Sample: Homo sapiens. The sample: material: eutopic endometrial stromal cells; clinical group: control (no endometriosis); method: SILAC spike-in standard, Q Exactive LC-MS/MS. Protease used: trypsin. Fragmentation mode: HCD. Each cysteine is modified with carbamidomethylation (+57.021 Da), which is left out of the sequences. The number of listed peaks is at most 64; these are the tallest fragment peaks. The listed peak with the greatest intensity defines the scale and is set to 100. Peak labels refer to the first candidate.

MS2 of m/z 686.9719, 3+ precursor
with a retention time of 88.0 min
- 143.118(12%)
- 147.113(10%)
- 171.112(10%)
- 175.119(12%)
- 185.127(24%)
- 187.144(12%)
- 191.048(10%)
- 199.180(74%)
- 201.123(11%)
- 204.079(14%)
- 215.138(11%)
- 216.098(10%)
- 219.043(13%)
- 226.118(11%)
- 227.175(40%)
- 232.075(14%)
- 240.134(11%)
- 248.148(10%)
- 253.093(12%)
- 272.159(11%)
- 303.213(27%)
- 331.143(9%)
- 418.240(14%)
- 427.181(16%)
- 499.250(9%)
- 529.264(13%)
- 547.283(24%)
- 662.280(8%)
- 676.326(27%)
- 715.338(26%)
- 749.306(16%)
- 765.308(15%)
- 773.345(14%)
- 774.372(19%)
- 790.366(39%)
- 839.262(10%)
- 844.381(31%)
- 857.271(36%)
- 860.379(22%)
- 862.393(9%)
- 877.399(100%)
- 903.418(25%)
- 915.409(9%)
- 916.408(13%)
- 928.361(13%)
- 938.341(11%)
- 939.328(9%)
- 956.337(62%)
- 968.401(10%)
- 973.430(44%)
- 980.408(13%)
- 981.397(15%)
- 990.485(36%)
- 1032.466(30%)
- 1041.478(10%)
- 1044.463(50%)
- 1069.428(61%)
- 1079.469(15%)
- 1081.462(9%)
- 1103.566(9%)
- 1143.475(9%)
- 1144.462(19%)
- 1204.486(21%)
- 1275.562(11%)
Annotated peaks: y1 at 147.113; y2 at 303.213; y3 at 418.240; y4 at 547.283; y5 at 676.326; y6-NH3 at 773.345; y6 at 790.366; b7-H2O at 839.262; b7 at 857.271; y7-NH3 at 860.379; y7 at 877.399; b8 at 956.337; y8 at 990.485; b9 at 1069.428; y9 at 1103.566
Call: CGQ[Deamidated]EEHDVLLSNEEDRK (0.99)
Elemental formula: C82H131N25O35S | Calculated monoisotopic mass: 2057.8960 Da | Share of listed intensity explained: 37% | Protein match: Testin (TES, Q9UGI8) | Species: Homo sapiens | Order not fixed by the main ion series: C1-D7